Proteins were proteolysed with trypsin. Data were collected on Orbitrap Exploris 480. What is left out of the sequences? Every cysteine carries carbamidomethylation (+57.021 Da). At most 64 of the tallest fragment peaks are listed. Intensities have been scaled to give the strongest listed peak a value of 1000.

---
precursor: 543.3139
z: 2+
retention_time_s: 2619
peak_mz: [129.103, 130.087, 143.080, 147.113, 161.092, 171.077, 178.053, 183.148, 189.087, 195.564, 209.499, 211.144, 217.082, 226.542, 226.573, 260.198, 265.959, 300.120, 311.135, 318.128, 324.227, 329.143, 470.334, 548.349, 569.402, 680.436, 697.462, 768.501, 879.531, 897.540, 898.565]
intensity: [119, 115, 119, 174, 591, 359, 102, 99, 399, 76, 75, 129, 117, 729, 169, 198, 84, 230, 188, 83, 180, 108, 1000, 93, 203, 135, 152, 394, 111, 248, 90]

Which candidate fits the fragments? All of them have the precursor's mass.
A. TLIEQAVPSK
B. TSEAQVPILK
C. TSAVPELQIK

B fits best. b and y ions that find a matching peak: 1 for A, 9 for B and 4 for C.

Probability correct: 99%
Fragment annotation: 129.103 = y1-H2O, 130.087 = y1-NH3, 147.113 = y1, 161.092 = a2, 171.077 = b2-H2O, 183.148 = int(PI-CO), 189.087 = b2, 211.144 = int(PI), 217.082 = int(SE), 260.198 = y2, 300.120 = b3-H2O, 311.135 = int(EAQ-H2O), 318.128 = b3, 324.227 = int(PIL), 329.143 = int(EAQ), 470.334 = y4, 569.402 = y5, 680.436 = y6-NH3, 697.462 = y6, 768.501 = y7, 879.531 = y8-H2O, 897.540 = y8